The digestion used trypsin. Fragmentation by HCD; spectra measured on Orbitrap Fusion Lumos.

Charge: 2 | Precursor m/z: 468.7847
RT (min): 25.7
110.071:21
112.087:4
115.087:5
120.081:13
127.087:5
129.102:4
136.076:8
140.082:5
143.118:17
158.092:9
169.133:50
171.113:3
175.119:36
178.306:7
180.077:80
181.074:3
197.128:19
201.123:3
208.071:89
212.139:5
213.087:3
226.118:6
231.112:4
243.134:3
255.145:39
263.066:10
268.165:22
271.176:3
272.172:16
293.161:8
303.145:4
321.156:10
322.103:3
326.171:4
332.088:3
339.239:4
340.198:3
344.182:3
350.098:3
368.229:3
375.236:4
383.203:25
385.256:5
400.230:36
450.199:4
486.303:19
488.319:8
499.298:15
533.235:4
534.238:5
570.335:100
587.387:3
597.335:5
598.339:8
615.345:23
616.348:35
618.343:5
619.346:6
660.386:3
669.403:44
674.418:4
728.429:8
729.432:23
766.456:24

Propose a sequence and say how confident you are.
- GLPVAVPQR (almost certain, 99%)

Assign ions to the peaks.
y1 +R 175.119
y3 +PQ 400.230
y4 +V 499.298
y5 +A 570.335
y6 +V 669.403
y7 +P 766.456
b2 +GL 171.113
b3 +P 268.165
y1-NH3 158.092
y3-NH3 383.203
a2 143.118
immonium R-NH3 112.087

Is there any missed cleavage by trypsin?
None present.

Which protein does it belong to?
Nucleoside phosphorylase domain-containing protein (O3P69_014619, A0AAW0U0D3), residues 331 to 339.